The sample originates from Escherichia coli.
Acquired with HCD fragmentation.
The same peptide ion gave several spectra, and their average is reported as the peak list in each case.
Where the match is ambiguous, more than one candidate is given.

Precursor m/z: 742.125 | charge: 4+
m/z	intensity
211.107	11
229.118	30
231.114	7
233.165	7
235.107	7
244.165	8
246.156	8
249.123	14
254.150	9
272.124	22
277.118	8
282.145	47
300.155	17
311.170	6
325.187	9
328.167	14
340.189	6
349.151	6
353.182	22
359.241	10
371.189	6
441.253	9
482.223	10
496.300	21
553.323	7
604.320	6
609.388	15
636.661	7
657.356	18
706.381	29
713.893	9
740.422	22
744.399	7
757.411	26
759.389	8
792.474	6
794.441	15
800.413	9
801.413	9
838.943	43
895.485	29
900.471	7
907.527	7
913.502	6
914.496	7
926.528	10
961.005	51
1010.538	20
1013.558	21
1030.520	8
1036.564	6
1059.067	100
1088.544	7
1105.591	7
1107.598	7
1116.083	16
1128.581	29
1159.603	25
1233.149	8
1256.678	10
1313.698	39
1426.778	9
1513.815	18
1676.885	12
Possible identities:
1) EVAAEFSN[Deamidated]PVMLYSIGKDSSVMLHLAR	0.99
PTMs: deamidation on N8
Chemical formula: C131H209N33O41S2
Bonds covered: 20 of 26
Source protein: Sulfate adenylyltransferase subunit 2 (cysD, P21156)
Protein positions: 22-48
Protein's organism: Escherichia coli
Residues the ladder does not order: E1-V2, E5-N8, S20-V21, A26-R27
Annotated peaks: y2 = 246.156, y3 = 359.241, y4 = 496.300, y5 = 609.388, y6 = 740.422, y8 = 926.528, y9 = 1013.558, y10 = 1128.581, y11 = 1256.678, y12 = 1313.698, y12^2 = 657.356, y13 = 1426.778, y13^2 = 713.893, y14 = 1513.815, y14^2 = 757.411, y15 = 1676.885, y15^2 = 838.943, y16^2 = 895.485, y17^2 = 961.005, y18^2 = 1010.538, y19^2 = 1059.067, y19^3 = 706.381, b2 = 229.118, b3 = 300.155, b4 = 371.189, b2-H2O = 211.107, b3-H2O = 282.145, b4-H2O = 353.182, b5-H2O = 482.223, int. VM = 231.114, int. FS = 235.107, int. EF-CO = 249.123, int. AAE = 272.124, int. EF = 277.118, int. PVM = 328.167, int. PVML = 441.253, int. PVMLY = 604.320